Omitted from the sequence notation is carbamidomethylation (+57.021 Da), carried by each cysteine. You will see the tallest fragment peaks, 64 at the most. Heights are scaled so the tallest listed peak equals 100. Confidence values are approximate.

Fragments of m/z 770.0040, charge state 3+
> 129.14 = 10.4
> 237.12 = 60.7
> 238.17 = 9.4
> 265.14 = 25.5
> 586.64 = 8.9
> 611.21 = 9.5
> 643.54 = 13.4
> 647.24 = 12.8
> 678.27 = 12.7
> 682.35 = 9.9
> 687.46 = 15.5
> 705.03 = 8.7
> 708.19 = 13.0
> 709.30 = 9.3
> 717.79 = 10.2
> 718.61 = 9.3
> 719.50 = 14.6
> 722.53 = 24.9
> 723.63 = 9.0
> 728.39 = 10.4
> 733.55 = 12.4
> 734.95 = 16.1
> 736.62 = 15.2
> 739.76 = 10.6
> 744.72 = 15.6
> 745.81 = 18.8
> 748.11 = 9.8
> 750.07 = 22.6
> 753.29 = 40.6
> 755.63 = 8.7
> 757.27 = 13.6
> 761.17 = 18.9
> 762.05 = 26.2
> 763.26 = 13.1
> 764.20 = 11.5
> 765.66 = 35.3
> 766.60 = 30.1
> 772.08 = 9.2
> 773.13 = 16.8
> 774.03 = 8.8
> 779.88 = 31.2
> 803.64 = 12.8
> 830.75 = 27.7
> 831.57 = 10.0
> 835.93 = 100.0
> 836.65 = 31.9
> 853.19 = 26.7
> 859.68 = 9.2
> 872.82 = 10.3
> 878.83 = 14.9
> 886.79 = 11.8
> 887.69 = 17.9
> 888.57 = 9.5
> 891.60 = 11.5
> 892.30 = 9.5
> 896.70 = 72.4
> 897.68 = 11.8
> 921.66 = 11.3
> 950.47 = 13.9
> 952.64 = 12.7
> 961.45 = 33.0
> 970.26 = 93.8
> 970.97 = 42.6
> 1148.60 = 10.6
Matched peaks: none made
Shortlist: none found

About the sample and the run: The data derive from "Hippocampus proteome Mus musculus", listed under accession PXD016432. In terms of species, the sample is from Mus musculus. Hippocampus total protein extracted, in-solution digested with trypsin/LysC; nanoLC C18 gradient 3–40% acetonitrile over 50 min, Orbitrap Fusion, data-dependent top-40 CID/HCD; MaxQuant label-free quantification. enzyme=trypsin. Mass spectrometer: Orbitrap Fusion ETD. Fragmentation method: HCD. MS2 resolution: low (0.5 m/z tolerance).